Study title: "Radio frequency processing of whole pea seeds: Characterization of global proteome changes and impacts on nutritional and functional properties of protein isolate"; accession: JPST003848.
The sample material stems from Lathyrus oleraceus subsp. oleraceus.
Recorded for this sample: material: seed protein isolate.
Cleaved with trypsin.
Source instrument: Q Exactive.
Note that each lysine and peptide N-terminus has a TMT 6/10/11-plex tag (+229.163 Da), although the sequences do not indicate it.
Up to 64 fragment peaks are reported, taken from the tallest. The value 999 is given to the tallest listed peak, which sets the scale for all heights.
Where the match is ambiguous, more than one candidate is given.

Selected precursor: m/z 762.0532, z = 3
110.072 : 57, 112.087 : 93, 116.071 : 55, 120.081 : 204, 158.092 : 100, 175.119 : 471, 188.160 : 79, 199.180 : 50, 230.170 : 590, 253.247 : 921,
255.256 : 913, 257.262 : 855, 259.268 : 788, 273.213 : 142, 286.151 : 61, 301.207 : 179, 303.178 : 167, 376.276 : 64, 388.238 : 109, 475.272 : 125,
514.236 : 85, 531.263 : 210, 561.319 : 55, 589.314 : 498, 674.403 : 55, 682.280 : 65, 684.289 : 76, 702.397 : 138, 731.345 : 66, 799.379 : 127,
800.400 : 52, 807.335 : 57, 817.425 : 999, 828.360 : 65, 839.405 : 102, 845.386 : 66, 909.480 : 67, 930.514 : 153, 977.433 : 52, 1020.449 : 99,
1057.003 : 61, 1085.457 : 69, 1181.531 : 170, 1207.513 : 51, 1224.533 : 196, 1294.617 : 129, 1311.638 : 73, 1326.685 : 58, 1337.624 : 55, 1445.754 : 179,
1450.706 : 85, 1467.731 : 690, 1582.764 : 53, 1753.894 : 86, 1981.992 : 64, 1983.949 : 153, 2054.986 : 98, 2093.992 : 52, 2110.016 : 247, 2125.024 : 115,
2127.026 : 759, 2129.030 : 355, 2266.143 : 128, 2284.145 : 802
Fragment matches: no assignments
Suggested sequence: no confident match
Observed mass: 2283.138 Da